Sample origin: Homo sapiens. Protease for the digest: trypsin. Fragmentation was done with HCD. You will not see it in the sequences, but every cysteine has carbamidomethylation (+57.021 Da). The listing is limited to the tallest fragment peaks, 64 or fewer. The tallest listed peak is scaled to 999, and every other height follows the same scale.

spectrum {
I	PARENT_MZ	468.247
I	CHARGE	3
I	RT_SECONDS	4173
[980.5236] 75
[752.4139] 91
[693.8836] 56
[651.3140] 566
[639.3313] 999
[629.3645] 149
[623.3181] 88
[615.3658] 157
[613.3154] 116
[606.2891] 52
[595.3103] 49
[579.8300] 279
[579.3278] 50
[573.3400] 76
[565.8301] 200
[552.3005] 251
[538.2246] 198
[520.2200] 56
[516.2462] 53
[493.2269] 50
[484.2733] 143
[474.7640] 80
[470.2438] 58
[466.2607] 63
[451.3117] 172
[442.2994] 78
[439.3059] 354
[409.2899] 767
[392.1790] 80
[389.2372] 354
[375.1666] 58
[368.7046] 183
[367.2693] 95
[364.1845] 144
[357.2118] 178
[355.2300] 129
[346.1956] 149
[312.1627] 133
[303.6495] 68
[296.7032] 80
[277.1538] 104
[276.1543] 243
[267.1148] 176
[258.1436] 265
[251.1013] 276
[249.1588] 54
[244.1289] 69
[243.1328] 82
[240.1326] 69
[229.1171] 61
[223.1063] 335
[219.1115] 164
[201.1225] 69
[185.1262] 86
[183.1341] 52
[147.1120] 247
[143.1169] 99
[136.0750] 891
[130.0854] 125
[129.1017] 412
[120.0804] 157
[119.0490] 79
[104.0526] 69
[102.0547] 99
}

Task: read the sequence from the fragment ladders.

Charge 3+ and m/z 468.247 put the neutral mass of the precursor at 1401.719 Da.

The y series is read from the C-terminus and starts from water plus a proton (19.018):
y1 147.1120: +128.0942 = K
y2 276.1543: +129.0423 = E
y3 389.2372: +113.0829 = L/I
y4 552.3005: +163.0633 = Y
y5 639.3313: +87.0308 = S
y6 752.4139: +113.0826 = L/I
y8 980.5236: +228.1097 = tentatively D + L/I, or E + V, or M + P, order unknown
Subtracting the last y ion from MH+: 422.20 = an unassigned stretch

b ions: N-terminus first, starting mass one proton (1.007):
b ion 538.2246: +537.2173 = an unassigned stretch
b ion 651.3140: +113.0894 = L/I

Across the two ladders, b 538.2246 to the complement of y 980.5236: 115.01 = D

That gives [422.20 Da]DLLSYLEK; these steps do not settle the rest. L is written for L/I.

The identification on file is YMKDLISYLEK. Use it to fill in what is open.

The gap of 422.20 is YMK, calculated 422.199.
Peptide mass: 1401.721 Da (calculated).

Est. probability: 99%
Fragment assignments: imm E = 102.0547, imm M = 104.0526, y1-H2O = 129.1017, y1-NH3 = 130.0854, imm Y = 136.0750, y1 = 147.1120, internal IS = 201.1225, internal SY-CO = 223.1063, internal DL = 229.1171, internal LE = 243.1328, internal KD = 244.1289, internal YL-CO = 249.1588, internal SY = 251.1013, y2-H2O = 258.1436, a2 = 267.1148, y2 = 276.1543, internal YL = 277.1538, internal KDL = 357.2118, internal ISY = 364.1845, internal MKD = 375.1666, y3 = 389.2372, internal SYLE = 493.2269, b4-H2O = 520.2200, b4 = 538.2246, y4 = 552.3005, a5 = 623.3181, y5 = 639.3313, b5 = 651.3140, y6 = 752.4139, y8 = 980.5236